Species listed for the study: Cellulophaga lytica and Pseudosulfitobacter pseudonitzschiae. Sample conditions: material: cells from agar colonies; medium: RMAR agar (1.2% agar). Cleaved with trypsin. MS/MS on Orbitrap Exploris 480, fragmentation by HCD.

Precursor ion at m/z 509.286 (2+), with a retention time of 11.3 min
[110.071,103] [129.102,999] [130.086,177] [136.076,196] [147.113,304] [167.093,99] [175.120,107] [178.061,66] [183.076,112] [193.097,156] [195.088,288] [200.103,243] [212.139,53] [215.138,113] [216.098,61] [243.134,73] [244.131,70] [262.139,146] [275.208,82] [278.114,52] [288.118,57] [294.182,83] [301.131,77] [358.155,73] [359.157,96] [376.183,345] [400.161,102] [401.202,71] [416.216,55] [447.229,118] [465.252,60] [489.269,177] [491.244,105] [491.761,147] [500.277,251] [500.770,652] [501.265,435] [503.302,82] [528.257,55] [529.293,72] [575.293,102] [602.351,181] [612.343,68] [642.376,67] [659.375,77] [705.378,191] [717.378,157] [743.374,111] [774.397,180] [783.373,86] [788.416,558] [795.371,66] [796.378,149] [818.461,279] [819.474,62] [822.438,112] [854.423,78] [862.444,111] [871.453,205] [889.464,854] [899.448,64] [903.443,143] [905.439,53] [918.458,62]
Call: KTADLINDK
Assignment confidence: confident, 99%
Modifications: none | Calculated mass: 1016.5502 Da | Share of listed intensity explained: 53% | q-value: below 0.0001 | Protein match: DNA gyrase subunit A (gyrA, F0RHG5) | Residues: 273-281 | Species: Cellulophaga lytica | Neutral mass: 1016.557 Da
Peak labels: y1-H2O at 129.102, y1-NH3 at 130.086, y1 at 147.113, b2-H2O at 212.139, y2-H2O at 244.131, y2 at 262.139, TAD internal at 288.118, y3-NH3 at 359.157, y3 at 376.183, TADL internal at 401.202, b4 at 416.216, y4 at 489.269, precursor-H2O^2 at 500.277, precursor-NH3^2 at 500.770, b5 at 529.293, y5 at 602.351, b6 at 642.376, y6 at 717.378, y7 at 788.416, b8-NH3 at 854.423, b8 at 871.453, y8 at 889.464
Looks chimeric with: GYGYQGGASR/2 at m/z 508.23, with y1 at 175.120, b3 at 278.114, y5 at 447.229, y6 at 575.293, y8 at 795.371